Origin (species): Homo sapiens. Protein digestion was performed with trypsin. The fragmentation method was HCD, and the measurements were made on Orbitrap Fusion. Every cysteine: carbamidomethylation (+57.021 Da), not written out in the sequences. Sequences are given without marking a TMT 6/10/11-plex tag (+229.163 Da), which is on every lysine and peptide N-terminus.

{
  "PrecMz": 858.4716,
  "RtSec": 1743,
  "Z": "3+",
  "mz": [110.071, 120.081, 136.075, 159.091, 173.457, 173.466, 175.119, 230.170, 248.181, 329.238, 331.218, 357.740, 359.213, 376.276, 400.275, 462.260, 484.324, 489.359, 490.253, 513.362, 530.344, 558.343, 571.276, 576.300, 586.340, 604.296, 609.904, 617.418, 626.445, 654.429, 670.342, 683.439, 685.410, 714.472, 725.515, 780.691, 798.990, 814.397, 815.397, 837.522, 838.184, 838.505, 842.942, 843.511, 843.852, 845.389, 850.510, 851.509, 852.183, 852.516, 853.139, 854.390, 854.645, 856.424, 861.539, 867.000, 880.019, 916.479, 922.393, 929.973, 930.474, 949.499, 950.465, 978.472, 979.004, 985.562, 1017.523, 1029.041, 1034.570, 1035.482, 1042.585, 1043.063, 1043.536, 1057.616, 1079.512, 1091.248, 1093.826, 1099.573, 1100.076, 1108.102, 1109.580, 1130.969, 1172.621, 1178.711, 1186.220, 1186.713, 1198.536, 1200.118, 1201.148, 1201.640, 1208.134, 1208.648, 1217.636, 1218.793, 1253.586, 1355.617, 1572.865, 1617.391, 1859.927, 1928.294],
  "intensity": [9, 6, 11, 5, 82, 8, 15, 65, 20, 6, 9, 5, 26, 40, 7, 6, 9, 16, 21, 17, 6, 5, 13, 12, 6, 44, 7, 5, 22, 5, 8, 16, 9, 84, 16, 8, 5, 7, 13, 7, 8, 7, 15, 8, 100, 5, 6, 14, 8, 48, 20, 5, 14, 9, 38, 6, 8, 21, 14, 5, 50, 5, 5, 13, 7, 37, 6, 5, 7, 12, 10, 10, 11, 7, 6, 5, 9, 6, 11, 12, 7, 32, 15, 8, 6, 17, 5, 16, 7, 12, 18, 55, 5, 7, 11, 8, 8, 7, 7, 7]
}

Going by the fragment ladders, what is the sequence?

A neutral mass of 2572.393 Da follows from the precursor at m/z 858.4716 with charge 3+.

The y series is read from the C-terminus and starts from water plus a proton (19.018):
y1 376.276: +357.258 = K(+229.16)
y2 489.359: +113.083 = L/I
y3 617.418: +128.059 = Q
y4 714.472: +97.054 = P
y5 861.539: +147.067 = F
y6 1218.793: +357.254 = K(+229.16)
Whole peptide (MH+) minus the last y ion: 1354.61 = residues not identified by this step

Reading from the N-terminal end, the b series starts at a proton (1.007):
b1 359.213: +358.206 = E with the terminal +229.16
b2 490.253: +131.040 = M
b3 604.296: +114.043 = N
b5 815.397: +211.101 = possibly N + P
b7 1079.512: +264.115 = possibly T + Y
b9 1355.617: +276.105 = possibly E + F
b11 1859.927: +504.310 = possibly F + K(+229.16), or K(+229.16) + M(+15.99)

Putting the steps together: EMN<211.101><264.115><276.105>KFPQLK. This is not a full sequence. L stands for leucine or isoleucine, which have the same mass.

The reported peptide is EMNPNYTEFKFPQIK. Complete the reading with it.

PN weighs 211.096, for the gap of 211.101.
YT weighs 264.111, for the gap of 264.115.
EF weighs 276.111, for the gap of 276.105.
Whole peptide: calculated 2572.397 Da, measured 2572.393.

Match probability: 99%
Peak assignments: [(120.08, "imm(F)"), (136.08, "imm(Y)"), (230.17, "cleaved tag"), (331.22, "a1"), (357.74, "y4^2"), (359.21, "b1"), (376.28, "y1"), (462.26, "a2"), (489.36, "y2"), (490.25, "b2"), (576.30, "a3"), (604.30, "b3"), (609.90, "y6^2"), (617.42, "y3"), (683.44, "y7^2"), (714.47, "y4"), (815.40, "b5"), (861.54, "y5"), (880.02, "y10^2"), (930.47, "b11^2"), (979.00, "b12^2"), (985.56, "y12^2"), (1042.59, "y13^2"), (1079.51, "b7"), (1099.57, "b14^2"), (1100.08, "b14^2 13C"), (1108.10, "y14^2"), (1218.79, "y6"), (1355.62, "b9"), (1859.93, "b11")]